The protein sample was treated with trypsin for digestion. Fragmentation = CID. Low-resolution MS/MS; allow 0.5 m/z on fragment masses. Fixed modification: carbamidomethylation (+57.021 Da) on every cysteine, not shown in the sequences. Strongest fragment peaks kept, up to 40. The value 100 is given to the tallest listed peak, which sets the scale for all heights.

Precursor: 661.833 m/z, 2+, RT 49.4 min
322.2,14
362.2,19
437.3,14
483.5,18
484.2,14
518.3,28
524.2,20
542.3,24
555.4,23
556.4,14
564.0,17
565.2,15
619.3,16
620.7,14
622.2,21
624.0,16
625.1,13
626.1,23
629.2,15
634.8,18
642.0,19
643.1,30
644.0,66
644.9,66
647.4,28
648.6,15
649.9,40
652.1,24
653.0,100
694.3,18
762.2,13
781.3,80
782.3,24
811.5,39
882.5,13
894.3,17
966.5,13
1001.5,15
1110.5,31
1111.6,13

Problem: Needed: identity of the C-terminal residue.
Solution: It is arginine (R).

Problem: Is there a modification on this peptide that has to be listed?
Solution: Modifications to report: none.

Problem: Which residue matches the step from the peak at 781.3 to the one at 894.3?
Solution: The residue matching the gap of 113.0 is leucine or isoleucine (L/I), residue mass 113.1.

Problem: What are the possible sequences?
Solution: LVDTLSEQDFR (high, 99%)

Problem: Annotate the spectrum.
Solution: 322.2 -> y2 +FR, 437.3 -> y3 +D, 565.2 -> y4 +Q, 694.3 -> y5 +E, 781.3 -> y6 +S, 894.3 -> y7 +L, 1110.5 -> y9 +DT, 542.3 -> b5, 629.2 -> b6 +S, 1001.5 -> b9 +EQD, 524.2 -> b5-H2O, 653.0 -> prec-H2O++, 782.3 -> y6 M+1, 1111.6 -> y9 M+1

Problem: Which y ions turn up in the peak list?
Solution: y2, y3, y4, y5, y6, y7 and y9.

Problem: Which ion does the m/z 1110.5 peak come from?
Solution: Ion: y9. m/z: 1110.5. Corresponds to the last 9 residues (DTLSEQDFR), charge 1+.